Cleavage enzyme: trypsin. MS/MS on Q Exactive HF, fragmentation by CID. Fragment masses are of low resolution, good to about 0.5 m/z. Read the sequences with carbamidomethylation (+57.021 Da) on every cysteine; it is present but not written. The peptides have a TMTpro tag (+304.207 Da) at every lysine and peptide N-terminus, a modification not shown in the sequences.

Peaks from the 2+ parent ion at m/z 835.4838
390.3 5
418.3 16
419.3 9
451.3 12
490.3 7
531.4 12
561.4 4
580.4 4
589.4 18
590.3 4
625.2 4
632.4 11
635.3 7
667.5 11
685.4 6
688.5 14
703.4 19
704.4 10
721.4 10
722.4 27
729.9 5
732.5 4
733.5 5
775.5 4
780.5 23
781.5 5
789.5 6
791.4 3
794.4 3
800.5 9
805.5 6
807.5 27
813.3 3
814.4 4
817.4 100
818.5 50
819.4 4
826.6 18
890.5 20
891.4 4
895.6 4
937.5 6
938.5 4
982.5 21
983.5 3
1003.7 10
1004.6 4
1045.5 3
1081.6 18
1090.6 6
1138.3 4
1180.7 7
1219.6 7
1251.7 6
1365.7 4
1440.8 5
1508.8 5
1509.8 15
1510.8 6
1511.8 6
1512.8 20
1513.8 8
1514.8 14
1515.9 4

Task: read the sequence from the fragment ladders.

The precursor m/z of 835.4838 at charge 2+ translates to a neutral mass of 1668.953 Da.

Beginning at water plus a proton (19.018), read the y ions from the C-terminus:
y1 451.3: +432.3 = K(+304.21)
y2 580.4: +129.1 = E
y3 667.5: +87.1 = S
y4 780.5: +113.0 = L/I
y5 895.6: +115.1 = D
y6 982.5: +86.9 = S
y7 1081.6: +99.1 = V
y8 1180.7: +99.1 = V
y9 1251.7: +71.0 = A
Mass difference, last y ion to MH+: 418.3 = N with the terminal +304.21

The b ladder begins at 1.007 (a proton) and is read from the N-terminus:
b1 419.3: +418.3 = N with the terminal +304.21
b2 490.3: +71.0 = A
b3 589.4: +99.1 = V
b4 688.5: +99.1 = V
b5 775.5: +87.0 = S
b6 890.5: +115.0 = D
b7 1003.7: +113.2 = L/I
b8 1090.6: +86.9 = S
b9 1219.6: +129.0 = E
Subtract the last b ion from the whole peptide (MH+, less water): 432.3 = K(+304.21)

matched_peptide = NAVVSDLSEK; calculated_mass = 1668.954 Da. Telling L from I takes more than these masses.

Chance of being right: 0.99
Ions assigned:
  780.5 y4
  982.5 y6
  890.5 b6
  826.6 p-H2O++
  1081.6 y7
  589.4 b3
  688.5 b4
  451.3 y1
  667.5 y3
  1003.7 b7
  419.3 b1
  1180.7 y8
  1219.6 b9
  490.3 b2
  1090.6 b8
  1251.7 y9
  781.5 y4 isotope
  895.6 y5
  580.4 y2
  590.3 b3 isotope
  775.5 b5
  1004.6 b7 isotope
  561.4 a3
  891.4 b6 isotope
  983.5 y6 isotope